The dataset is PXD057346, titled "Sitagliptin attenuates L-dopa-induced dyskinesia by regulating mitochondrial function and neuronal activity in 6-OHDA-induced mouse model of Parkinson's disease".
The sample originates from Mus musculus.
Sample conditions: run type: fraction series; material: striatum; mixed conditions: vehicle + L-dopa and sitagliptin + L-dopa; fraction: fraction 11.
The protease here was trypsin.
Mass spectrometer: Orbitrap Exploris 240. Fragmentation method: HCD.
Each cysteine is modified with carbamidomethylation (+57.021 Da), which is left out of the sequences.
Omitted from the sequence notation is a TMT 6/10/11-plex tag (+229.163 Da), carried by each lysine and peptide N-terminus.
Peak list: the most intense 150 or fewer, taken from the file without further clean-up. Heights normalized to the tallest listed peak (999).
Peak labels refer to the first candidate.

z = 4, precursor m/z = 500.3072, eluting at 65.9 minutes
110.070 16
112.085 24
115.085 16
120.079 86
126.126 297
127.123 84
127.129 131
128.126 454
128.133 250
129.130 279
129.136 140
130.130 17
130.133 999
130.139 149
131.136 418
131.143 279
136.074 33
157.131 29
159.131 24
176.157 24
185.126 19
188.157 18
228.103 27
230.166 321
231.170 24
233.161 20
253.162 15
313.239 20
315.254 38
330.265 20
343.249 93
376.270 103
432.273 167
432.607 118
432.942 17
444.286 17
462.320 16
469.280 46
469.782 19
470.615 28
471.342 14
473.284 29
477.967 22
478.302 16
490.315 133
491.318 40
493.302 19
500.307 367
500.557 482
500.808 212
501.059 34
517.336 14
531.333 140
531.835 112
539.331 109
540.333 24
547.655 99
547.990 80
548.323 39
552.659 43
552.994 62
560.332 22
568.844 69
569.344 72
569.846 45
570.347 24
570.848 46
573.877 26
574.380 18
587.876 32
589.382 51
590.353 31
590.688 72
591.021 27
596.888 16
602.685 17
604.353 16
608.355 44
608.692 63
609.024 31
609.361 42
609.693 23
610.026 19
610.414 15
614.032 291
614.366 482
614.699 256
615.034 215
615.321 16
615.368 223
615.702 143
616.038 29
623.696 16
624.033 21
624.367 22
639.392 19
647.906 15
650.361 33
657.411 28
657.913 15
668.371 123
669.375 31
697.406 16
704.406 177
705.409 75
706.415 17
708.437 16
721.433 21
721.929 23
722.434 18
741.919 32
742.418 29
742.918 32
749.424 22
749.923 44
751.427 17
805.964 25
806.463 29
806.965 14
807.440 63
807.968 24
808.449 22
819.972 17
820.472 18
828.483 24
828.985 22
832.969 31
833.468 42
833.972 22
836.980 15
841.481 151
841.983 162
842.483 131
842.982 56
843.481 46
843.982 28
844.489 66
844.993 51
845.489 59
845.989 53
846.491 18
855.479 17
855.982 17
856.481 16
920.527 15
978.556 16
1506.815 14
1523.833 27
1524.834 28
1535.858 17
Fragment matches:
376.27: y(1)+ +K
539.33: y(2)+ +Y
668.37: y(3)+ +E
469.28: y(5)++ +IR
647.91: y(6)++ +K
432.27: y(6)+++
470.62: y(7)+++ +D
828.48: y(9)++ +FV
552.66: y(9)+++
343.25: b(1)+ +L
490.32: b(2)+ +F
589.38: b(3)+ +V
704.41: b(4)+ +D
531.33: b(5)++ +K
587.88: b(6)++ +I
444.29: b(7)+++ +R
650.36: y(3)-H2O+
806.46: y(4)-H2O+
807.44: y(4)-NH3+
920.53: y(5)-NH3+
639.39: y(6)-NH3++
819.97: y(9)-NH3++
657.41: b(7)-NH3++
721.43: b(8)-H2O++
721.93: b(8)-NH3++
315.25: a(1)+
462.32: a(2)+
500.31: precursor++++
112.09: Imm-R-NH3
120.08: Imm-F
136.07: Imm-Y
230.17: whole tag
126.13: reporter
127.12: reporter
127.13: reporter
128.13: reporter
128.13: reporter
129.13: reporter
129.14: reporter
130.13: reporter
130.13: reporter
130.14: reporter
131.14: reporter
131.14: reporter
231.17: whole tag 13C
432.61: y(6)+++ 13C
432.94: y(6)+++ 13C2
469.78: y(5)++ 13C
491.32: b(2)+ 13C
500.56: precursor++++ 13C
500.81: precursor++++ 13C2
501.06: precursor++++ 13C3
531.84: b(5)++ 13C
540.33: y(2)+ 13C
552.99: y(9)+++ 13C
657.91: b(7)-NH3++ 13C
669.38: y(3)+ 13C
705.41: b(4)+ 13C
706.42: b(4)+ 13C2
722.43: b(8)-NH3++ 13C
808.45: y(4)-NH3+ 13C
820.47: y(9)-NH3++ 13C
828.99: y(9)++ 13C
Top hit: LFVDKIREYK
Reliability: 99%
Modified residues: only the fixed ones
Backbone bonds with an ion: 9 of 9
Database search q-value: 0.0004
Measured neutral mass: 1997.200 Da
Order not shown by the fragments: none